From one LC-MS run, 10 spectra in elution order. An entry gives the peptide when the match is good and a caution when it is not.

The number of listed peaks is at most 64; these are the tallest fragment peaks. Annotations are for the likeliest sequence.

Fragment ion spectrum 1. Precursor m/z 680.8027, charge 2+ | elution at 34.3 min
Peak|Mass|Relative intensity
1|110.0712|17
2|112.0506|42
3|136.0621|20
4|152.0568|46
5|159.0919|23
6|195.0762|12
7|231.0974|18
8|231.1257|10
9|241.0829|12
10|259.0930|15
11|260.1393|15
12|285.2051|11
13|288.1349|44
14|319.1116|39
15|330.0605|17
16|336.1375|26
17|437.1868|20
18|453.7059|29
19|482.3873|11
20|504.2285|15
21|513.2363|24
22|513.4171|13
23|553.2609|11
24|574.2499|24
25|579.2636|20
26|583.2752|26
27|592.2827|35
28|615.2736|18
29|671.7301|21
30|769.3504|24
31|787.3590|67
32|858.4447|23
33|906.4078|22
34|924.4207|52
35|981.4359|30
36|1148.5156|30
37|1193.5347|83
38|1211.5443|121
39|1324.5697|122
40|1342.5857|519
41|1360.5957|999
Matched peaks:
m/z 110.07: imm(H)
m/z 159.09: imm(W)
m/z 231.10: a2
m/z 241.08: b2-H2O
m/z 259.09: b2
m/z 336.14: y2
m/z 437.19: y3
m/z 453.71: b7-H2O^2
m/z 504.23: b8-H2O^2
m/z 513.24: b8^2
m/z 574.25: y4
m/z 769.35: b6-H2O
m/z 787.36: b6
m/z 858.44: y6
m/z 906.41: b7-H2O
m/z 924.42: b7
m/z 1193.53: b9-H2O
m/z 1211.54: b9
m/z 1360.60: parent
Assignment: EEEDRKHTWM - 99%
Molecular formula: C57H85N17O20S
Precursor mass error: +2.3 ppm

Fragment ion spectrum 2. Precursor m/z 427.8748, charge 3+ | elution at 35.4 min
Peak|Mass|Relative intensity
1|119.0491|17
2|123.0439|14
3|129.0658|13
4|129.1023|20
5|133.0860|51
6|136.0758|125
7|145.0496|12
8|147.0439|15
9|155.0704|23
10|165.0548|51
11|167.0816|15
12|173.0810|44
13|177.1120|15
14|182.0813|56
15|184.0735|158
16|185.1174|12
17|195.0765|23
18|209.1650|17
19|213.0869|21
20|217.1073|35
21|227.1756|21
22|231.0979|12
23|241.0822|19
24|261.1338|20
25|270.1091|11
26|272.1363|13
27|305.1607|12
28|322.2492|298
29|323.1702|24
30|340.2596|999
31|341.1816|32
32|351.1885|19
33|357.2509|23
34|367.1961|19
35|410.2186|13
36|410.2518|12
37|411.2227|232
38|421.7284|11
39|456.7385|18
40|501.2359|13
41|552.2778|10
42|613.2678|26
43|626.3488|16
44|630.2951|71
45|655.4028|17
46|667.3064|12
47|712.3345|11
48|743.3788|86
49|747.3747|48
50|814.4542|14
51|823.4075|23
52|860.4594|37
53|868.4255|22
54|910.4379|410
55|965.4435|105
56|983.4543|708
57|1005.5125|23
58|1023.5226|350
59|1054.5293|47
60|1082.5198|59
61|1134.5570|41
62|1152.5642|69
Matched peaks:
m/z 136.08: imm(Y)
m/z 182.08: y1
m/z 231.10: a2
m/z 241.08: b2-H2O
m/z 272.14: internal-RD
m/z 501.24: b8^2
m/z 552.28: y4
m/z 667.31: y5
m/z 823.41: y6
m/z 868.43: b7-H2O
m/z 910.44: y7
m/z 983.45: b8-H2O
m/z 1005.51: y8-H2O
m/z 1023.52: y8
m/z 1082.52: b9-H2O
m/z 1134.56: y9-H2O
m/z 1152.56: y9
Assignment: EELSRDRDVY - 99%
Molecular formula: C53H84N16O21
Precursor mass error: +2.2 ppm

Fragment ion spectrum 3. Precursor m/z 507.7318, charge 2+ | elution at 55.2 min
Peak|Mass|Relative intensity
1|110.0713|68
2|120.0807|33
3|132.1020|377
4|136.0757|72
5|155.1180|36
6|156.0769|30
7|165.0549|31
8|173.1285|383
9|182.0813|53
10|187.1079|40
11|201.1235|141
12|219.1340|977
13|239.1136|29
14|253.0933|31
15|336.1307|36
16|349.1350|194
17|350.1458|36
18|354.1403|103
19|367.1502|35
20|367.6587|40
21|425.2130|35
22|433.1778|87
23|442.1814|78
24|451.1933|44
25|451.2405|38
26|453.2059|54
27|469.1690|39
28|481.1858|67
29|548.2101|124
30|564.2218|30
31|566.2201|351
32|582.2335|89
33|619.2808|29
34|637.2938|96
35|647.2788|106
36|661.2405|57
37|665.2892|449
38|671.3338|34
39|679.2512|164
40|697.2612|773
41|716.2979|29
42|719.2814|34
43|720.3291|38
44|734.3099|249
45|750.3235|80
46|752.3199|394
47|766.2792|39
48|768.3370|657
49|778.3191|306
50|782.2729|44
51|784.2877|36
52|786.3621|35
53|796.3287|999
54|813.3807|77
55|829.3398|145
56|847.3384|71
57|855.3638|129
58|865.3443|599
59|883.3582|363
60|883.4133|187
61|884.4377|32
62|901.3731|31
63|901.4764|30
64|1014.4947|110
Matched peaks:
m/z 110.07: imm(H)
m/z 132.10: y1
m/z 187.11: internal-VS
m/z 201.12: y2-H2O
m/z 219.13: y2
m/z 239.11: internal-HT
m/z 253.09: internal-DH
m/z 336.13: internal-DHT-H2O
m/z 349.14: b6^2
m/z 350.15: internal-PDH
m/z 354.14: internal-DHT
m/z 433.18: b8-H2O^2
m/z 442.18: b8^2
m/z 451.19: internal-PDHT
m/z 453.21: internal-HTDV
m/z 469.17: internal-DHTD
m/z 481.19: b4
m/z 564.22: b5-H2O
m/z 566.22: internal-PDHTD
m/z 582.23: b5
m/z 665.29: internal-PDHTDV
m/z 671.33: y6
m/z 679.25: b6-H2O
m/z 697.26: b6
m/z 768.34: a7
m/z 778.32: b7-H2O
m/z 786.36: y7
m/z 796.33: b7
m/z 855.36: a8
m/z 865.34: b8-H2O
m/z 883.36: b8
m/z 883.41: y8
Assignment: MPDHTDVSL - 99%
Molecular formula: C42H67N11O16S
Precursor mass error: +0.2 ppm

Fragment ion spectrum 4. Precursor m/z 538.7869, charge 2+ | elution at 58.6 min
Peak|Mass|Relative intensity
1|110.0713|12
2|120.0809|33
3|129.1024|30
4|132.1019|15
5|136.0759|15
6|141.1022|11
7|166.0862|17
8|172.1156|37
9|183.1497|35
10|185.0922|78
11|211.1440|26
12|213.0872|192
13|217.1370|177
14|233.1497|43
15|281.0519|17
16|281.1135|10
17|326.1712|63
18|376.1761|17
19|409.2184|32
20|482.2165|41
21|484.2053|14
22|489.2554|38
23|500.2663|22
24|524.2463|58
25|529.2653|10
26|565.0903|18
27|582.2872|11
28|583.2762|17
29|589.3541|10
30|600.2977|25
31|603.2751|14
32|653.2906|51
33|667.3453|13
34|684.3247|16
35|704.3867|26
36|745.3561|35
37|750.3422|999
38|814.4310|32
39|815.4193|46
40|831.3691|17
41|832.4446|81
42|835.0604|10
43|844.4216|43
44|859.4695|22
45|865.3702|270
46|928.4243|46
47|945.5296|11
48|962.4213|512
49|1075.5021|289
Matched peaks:
m/z 132.10: y1
m/z 217.14: a2
m/z 233.15: y2
m/z 589.35: y5
m/z 704.39: y6
m/z 745.36: b6
m/z 814.43: y7-H2O
m/z 815.42: y7-NH3
m/z 832.44: y7
m/z 844.42: b7
m/z 945.53: y8
Assignment: MIQDKEVTL - 90%
Molecular formula: C46H81N11O16S
Precursor mass error: +0.8 ppm

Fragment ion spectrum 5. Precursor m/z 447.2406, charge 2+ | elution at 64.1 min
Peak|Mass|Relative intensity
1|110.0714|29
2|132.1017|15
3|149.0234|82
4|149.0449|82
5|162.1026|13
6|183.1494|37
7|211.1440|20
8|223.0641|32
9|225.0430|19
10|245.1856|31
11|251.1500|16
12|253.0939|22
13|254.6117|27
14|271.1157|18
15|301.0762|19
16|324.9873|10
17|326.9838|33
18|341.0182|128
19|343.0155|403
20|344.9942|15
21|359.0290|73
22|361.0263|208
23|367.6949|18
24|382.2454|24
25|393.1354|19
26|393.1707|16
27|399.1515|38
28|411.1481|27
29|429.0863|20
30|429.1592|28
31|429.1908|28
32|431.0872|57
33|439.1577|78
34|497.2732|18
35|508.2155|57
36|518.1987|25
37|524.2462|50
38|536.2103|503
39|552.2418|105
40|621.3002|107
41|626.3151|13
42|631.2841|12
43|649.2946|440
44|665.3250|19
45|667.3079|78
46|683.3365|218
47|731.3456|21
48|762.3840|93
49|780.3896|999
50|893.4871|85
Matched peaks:
m/z 110.07: imm(H)
m/z 132.10: y1
m/z 183.15: a2
m/z 211.14: b2
m/z 245.19: y2
m/z 251.15: internal-HI
m/z 253.09: internal-DH
m/z 382.25: y3
m/z 399.15: internal-PGED
m/z 439.16: internal-GEDH
m/z 497.27: y4
m/z 536.21: internal-PGEDH
m/z 621.30: a6
m/z 626.32: y5
m/z 631.28: b6-H2O
m/z 649.29: b6
m/z 665.33: y6-H2O
m/z 683.34: y6
m/z 762.38: b7
m/z 780.39: y7
Assignment: LPGEDHIL - 99%
Molecular formula: C40H64N10O13
Precursor mass error: +1.4 ppm

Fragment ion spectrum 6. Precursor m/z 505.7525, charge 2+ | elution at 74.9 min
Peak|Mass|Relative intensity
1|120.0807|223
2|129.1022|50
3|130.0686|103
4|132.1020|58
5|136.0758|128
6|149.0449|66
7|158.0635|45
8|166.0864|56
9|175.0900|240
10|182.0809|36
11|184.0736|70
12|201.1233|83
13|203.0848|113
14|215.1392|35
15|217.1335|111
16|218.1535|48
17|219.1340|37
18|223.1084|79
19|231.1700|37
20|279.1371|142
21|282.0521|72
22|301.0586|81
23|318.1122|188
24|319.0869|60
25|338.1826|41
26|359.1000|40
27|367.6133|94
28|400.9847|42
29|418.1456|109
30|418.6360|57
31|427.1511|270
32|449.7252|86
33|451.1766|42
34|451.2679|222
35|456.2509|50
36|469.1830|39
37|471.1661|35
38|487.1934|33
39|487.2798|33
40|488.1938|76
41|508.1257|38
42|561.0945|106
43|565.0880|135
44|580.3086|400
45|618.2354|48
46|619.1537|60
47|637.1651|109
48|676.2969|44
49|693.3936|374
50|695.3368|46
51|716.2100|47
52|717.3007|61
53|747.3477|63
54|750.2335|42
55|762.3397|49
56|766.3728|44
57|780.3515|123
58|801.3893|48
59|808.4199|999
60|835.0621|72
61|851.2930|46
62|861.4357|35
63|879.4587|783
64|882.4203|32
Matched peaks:
m/z 132.10: y1
m/z 136.08: imm(Y)
m/z 175.09: a2
m/z 203.08: b2
m/z 318.11: b3
m/z 451.27: y3
m/z 580.31: y4
m/z 693.39: y5
m/z 808.42: y6
m/z 879.46: y7
Assignment: MADIEYRL - 99%
Molecular formula: C44H71N11O14S
Precursor mass error: +0.2 ppm

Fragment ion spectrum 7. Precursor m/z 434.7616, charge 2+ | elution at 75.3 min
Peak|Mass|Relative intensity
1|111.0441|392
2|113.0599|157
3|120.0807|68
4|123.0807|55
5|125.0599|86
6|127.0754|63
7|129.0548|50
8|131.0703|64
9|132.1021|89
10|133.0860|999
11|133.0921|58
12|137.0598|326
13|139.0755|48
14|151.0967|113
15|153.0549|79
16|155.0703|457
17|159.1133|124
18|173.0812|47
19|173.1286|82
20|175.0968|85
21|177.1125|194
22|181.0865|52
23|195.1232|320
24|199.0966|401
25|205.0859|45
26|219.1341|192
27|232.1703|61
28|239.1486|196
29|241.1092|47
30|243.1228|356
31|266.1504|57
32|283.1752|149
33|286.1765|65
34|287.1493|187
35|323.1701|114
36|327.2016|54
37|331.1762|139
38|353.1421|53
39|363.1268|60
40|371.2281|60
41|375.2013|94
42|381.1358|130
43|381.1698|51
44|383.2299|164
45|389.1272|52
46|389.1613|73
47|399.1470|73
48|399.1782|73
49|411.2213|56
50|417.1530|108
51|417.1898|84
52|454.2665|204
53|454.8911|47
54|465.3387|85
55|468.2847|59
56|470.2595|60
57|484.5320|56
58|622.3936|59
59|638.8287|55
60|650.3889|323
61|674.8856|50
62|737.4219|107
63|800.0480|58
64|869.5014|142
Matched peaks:
m/z 132.10: y1
m/z 219.13: y2
m/z 323.17: b4-H2O
m/z 454.27: b5
m/z 622.39: a7
m/z 650.39: b7
m/z 737.42: b8
Assignment: GVPSLPVSL - 50%; alternatively ITAPAVPSI - 10%
Different peptides fit this precursor.

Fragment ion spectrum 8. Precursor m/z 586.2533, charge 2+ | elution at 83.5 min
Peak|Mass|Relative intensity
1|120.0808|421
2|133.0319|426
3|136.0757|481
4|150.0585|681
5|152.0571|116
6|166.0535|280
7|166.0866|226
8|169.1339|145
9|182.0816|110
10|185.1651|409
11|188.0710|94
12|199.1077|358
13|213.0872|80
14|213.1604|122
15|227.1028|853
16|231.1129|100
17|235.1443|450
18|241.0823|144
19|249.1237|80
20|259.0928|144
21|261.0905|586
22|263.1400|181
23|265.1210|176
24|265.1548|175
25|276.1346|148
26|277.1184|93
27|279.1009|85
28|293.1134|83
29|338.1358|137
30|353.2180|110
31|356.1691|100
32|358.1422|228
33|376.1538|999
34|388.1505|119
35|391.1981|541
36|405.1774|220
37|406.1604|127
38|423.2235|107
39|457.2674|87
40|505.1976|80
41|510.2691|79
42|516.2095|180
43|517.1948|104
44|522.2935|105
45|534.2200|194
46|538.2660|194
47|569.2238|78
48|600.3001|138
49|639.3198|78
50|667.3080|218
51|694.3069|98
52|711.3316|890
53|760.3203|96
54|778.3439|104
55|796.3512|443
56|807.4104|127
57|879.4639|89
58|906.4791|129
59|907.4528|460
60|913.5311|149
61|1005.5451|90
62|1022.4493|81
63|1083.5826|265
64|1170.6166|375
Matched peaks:
m/z 120.08: imm(F)
m/z 136.08: imm(Y)
m/z 150.06: y1
m/z 235.14: a2
m/z 261.09: y2-H2O
m/z 263.14: b2
m/z 279.10: y2
m/z 358.14: y3-H2O
m/z 376.15: y3
m/z 388.15: internal-FEE-H2O
m/z 391.20: b3
m/z 405.18: internal-QFE
m/z 406.16: internal-FEE
m/z 505.20: y4
m/z 510.27: a4
m/z 534.22: internal-QFEE
m/z 538.27: b4
m/z 667.31: b5
m/z 778.34: b6-H2O
m/z 796.35: b6
m/z 1022.45: b8
Assignment: YVQFEEPEM - 99%
Molecular formula: C53H74N10O18S
Precursor mass error: +1.5 ppm

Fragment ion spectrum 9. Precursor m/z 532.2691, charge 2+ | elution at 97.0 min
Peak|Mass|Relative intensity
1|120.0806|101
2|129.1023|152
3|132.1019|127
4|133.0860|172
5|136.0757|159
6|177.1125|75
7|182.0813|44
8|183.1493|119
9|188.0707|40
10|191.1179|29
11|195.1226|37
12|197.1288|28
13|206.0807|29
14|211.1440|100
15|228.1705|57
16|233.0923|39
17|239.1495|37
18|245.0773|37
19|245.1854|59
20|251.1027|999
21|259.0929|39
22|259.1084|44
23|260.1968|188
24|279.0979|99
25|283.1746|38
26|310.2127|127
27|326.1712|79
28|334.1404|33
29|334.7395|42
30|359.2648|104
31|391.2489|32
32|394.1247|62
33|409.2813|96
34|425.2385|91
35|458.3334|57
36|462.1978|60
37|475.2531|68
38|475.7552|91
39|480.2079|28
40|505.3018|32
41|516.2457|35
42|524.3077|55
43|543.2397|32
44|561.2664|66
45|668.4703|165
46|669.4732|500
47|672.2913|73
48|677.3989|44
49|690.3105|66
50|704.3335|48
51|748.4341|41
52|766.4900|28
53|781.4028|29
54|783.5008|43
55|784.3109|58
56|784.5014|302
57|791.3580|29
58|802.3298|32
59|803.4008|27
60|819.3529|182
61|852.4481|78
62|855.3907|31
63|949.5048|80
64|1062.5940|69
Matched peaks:
m/z 120.08: imm(F)
m/z 132.10: y1
m/z 191.12: a2
m/z 245.19: y2
m/z 334.14: b3
m/z 462.20: b4
m/z 561.27: b5
m/z 690.31: b6
m/z 791.36: a7
m/z 802.33: b7-NH3
m/z 819.35: b7
Assignment: FADQVEEIL - 90%
Molecular formula: C48H74N10O17
Precursor mass error: +0.3 ppm
Probably co-isolated: DYDPLVVKL [z=2] - y2 260.20, b2 279.10, y3 359.26, b3 394.12, y4 458.33, y6 668.47, y7 783.50

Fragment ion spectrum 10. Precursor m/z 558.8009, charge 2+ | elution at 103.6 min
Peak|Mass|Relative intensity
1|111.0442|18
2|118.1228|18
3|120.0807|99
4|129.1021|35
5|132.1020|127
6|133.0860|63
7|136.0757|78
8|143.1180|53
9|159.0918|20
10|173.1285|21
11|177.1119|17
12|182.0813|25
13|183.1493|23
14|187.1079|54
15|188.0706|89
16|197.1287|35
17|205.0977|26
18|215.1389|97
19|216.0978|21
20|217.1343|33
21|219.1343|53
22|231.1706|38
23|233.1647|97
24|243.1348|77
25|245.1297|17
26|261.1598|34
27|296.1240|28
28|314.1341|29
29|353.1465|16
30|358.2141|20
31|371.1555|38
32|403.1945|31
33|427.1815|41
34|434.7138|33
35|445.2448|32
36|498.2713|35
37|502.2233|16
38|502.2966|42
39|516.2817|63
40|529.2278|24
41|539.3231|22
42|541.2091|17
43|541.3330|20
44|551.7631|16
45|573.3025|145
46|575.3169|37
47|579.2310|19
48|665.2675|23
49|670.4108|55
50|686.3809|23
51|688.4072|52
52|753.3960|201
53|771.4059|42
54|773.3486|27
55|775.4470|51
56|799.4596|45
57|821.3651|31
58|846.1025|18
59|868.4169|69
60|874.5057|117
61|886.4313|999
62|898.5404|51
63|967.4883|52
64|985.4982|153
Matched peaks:
m/z 120.08: imm(F)
m/z 132.10: y1
m/z 183.15: a2
m/z 216.10: internal-SAG
m/z 217.13: internal-PF-CO
m/z 231.17: y2
m/z 245.13: internal-PF
m/z 296.12: internal-PTD-H2O
m/z 314.13: internal-PTD
m/z 358.21: b3
m/z 371.16: internal-GPTD
m/z 403.19: internal-PFSA
m/z 445.24: b4
m/z 498.27: b5-H2O
m/z 516.28: b5
m/z 573.30: b6
m/z 753.40: b8-H2O
m/z 771.41: b8
m/z 868.42: b9-H2O
m/z 886.43: b9
m/z 967.49: b10-H2O
m/z 985.50: b10
Assignment: LPFSAGPTDVL - 98%
Molecular formula: C52H81N11O16
Precursor mass error: +0.9 ppm
Probably co-isolated: IESVIKELW [z=2] - y1 205.10, b2 243.13, y4 575.32, b6 670.41, y5 688.41, b7 799.46, y7 874.51

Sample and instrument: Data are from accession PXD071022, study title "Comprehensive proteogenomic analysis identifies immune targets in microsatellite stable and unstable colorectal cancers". Source organism: Homo sapiens. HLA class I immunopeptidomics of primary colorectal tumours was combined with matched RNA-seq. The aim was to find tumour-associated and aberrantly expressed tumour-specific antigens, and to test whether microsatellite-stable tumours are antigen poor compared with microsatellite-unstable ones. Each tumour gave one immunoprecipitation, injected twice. The sample: material: primary tumor tissue (rectum); clinical group: rectum adenocarcinoma; extract: HLA class I peptides (W6/32 immunoprecipitation). No protease digestion was performed before the peptides were measured. Which instrument? Orbitrap Ascend.